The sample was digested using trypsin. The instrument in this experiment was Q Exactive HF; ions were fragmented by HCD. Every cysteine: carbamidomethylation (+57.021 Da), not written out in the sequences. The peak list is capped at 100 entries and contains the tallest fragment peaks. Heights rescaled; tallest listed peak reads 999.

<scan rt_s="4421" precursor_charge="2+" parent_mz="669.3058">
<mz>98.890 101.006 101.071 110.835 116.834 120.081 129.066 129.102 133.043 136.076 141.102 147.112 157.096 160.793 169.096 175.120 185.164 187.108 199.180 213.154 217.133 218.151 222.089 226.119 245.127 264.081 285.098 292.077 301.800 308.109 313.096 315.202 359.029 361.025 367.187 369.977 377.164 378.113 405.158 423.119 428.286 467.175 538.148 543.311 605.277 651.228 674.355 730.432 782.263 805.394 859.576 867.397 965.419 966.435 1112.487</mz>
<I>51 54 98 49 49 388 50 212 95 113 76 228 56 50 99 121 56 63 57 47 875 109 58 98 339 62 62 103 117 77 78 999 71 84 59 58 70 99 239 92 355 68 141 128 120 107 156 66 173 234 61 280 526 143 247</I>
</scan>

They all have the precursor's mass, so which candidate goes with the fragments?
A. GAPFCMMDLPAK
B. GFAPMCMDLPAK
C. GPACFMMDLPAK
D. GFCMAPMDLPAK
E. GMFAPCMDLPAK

A

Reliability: high
Matched peaks: 101.071 (a2), 120.081 (Imm-F), 129.066 (b2), 129.102 (y1-18), 133.043 (Imm-C(cam)), 141.102 (AP-28 internal), 147.112 (y1), 169.096 (AP internal), 217.133 (PF-28 internal), 218.151 (y2), 226.119 (b3), 245.127 (PF internal), 264.081 (CM-28 internal), 292.077 (CM internal), 308.109 (FC internal), 315.202 (y3), 378.113 (MMD internal), 405.158 (PFC internal), 423.119 (CMM internal), 428.286 (y4), 538.148 (CMMD internal), 543.311 (y5), 605.277 (y10^2), 674.355 (y6), 782.263 (PFCMMD internal), 805.394 (y7), 965.419 (y8), 1112.487 (y9)